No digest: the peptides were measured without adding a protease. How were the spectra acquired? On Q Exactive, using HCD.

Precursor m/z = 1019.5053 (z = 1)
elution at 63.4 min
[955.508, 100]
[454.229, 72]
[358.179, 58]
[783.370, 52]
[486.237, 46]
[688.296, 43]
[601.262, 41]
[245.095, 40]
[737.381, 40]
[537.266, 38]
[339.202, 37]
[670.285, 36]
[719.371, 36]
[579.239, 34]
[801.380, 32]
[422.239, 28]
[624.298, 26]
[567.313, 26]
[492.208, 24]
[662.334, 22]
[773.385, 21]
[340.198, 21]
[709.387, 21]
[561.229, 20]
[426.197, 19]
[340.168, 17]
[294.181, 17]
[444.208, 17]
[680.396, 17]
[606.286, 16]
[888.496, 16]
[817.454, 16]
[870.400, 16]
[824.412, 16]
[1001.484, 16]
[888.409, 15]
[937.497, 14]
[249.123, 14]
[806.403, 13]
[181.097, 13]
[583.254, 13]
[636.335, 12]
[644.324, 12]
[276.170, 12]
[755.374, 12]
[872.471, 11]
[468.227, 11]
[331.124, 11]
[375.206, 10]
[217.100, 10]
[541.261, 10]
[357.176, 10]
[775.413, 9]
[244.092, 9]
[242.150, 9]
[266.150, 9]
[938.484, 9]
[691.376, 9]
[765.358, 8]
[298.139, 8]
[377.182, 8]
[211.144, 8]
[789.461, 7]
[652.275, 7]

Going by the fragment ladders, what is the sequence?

Precursor: m/z 1019.5053; charge: 1+; neutral mass: 1018.498 Da.

y ladder, read from the C-terminal end, beginning with water plus a proton (19.018):
y? 662.334: +643.316 = an unresolved gap
y? 775.413: +113.079 = L/I
y? 872.471: +97.058 = P
Step from the last y ion to MH+: 147.03 = M(+15.99)

b ions read from the N-terminal end; the starting point is a proton (1.007):
b2 245.095: +244.088 = a mass that would fit D + E, or M(+15.99) + P
b3 358.179: +113.084 = L/I
b4 486.237: +128.058 = Q
b5 601.262: +115.025 = D
b6 688.296: +87.034 = S
b7 801.380: +113.084 = L/I
b8 888.409: +87.029 = S
From the final b ion to the whole peptide (MH+ minus water): 113.09 = L/I

matched_peptide = M[Oxidation]PLQDSISL; calculated_mass = 1018.500 Da. The ladders do not distinguish L from I.

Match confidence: 0.99
Marked peaks: prec-CH4SO = 955.51, internal-PLQD = 454.23, b3 = 358.18, b7-H2O = 783.37, b4 = 486.24, b6 = 688.30, b5 = 601.26, b2 = 245.10, b7-CH4SO = 737.38, b5-CH4SO = 537.27, internal-PLQ = 339.20, b6-H2O = 670.29, b7 = 801.38, b4-CH4SO = 422.24, b6-CH4SO = 624.30, y6 = 662.33, a7 = 773.39, b3-CH4SO = 294.18, internal-LQDS = 444.21, b8-H2O = 870.40, b8-CH4SO = 824.41, b8 = 888.41, b2-CH4SO = 181.10, b5-H2O = 583.25, y6-H2O = 644.32, y8 = 872.47, b4-H2O = 468.23, internal-QDS = 331.12, a2 = 217.10, internal-PLQDS = 541.26, internal-LQD = 357.18, y7 = 775.41